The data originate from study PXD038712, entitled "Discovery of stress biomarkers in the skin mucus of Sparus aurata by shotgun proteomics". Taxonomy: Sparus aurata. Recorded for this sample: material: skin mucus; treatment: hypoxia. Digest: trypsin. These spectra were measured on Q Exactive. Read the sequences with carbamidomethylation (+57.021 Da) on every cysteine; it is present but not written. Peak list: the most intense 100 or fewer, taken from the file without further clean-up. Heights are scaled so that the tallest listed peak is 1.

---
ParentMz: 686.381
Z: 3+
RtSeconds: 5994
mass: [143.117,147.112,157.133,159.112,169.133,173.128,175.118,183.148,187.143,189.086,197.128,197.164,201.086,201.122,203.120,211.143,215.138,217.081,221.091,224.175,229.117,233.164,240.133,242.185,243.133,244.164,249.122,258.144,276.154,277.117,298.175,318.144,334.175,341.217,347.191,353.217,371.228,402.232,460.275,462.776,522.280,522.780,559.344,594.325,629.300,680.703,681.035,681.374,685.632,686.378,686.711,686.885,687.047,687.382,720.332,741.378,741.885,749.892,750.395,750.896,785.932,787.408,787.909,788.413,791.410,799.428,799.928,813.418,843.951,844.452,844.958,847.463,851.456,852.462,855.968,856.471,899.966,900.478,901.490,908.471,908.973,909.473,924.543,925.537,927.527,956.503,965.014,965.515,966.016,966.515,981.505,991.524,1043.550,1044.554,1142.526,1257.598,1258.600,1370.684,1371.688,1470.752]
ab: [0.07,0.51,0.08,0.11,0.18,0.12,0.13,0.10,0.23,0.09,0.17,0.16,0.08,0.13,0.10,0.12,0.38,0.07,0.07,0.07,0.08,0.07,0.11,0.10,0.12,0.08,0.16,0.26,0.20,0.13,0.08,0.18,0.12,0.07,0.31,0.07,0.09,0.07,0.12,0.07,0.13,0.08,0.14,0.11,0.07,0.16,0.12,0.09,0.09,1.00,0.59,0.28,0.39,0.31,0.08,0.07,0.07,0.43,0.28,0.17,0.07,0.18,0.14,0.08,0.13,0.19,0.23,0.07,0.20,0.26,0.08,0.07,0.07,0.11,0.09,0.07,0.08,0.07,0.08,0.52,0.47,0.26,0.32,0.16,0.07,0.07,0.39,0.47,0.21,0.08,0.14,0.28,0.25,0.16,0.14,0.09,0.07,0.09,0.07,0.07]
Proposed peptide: KLELSDNRISGGLDVLAEK [99%]
Backbone bonds with an ion: 11 of 18 | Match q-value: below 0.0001 | Source protein: Acidic leucine-rich nuclear phosphoprotein 32 family member (ANP32B, A0A671WNV3) | Species: Sparus aurata | Measured neutral mass: 2056.121 Da | Order taken from the database: S5-R8, I9-S10, G11-D14
Explained peaks:
y1	147.112
b2-H2O	224.175
b2	242.185
y2-H2O	258.144
y2	276.154
y3	347.191
b3-H2O	353.217
b3	371.228
y4	460.275
y5	559.344
parent-NH3 3+	680.703
parent-NH3 3+ 13C	681.035
parent-NH3 3+ 13C2	681.374
parent 3+	686.378
parent 3+ 13C	686.711
parent 3+ 13C2	687.047
parent 3+ 13C3	687.382
b14-NH3 2+	741.378
b14-NH3 2+ 13C	741.885
b14 2+	749.892
b14 2+ 13C	750.395
b14 2+ 13C2	750.896
y15 2+	787.408
y15 2+ 13C	787.909
y15 2+ 13C2	788.413
b15 2+	799.428
b15 2+ 13C	799.928
y16 2+	843.951
y16 2+ 13C	844.452
y16 2+ 13C2	844.958
b16-NH3 2+	847.463
b16 2+	855.968
b16 2+ 13C	856.471
y17-NH3 2+	899.966
y9	901.490
y17 2+	908.471
y17 2+ 13C	908.973
y17 2+ 13C2	909.473
b8	956.503
y18 2+	965.014
y18 2+ 13C	965.515
y18 2+ 13C2	966.016
y18 2+ 13C3	966.515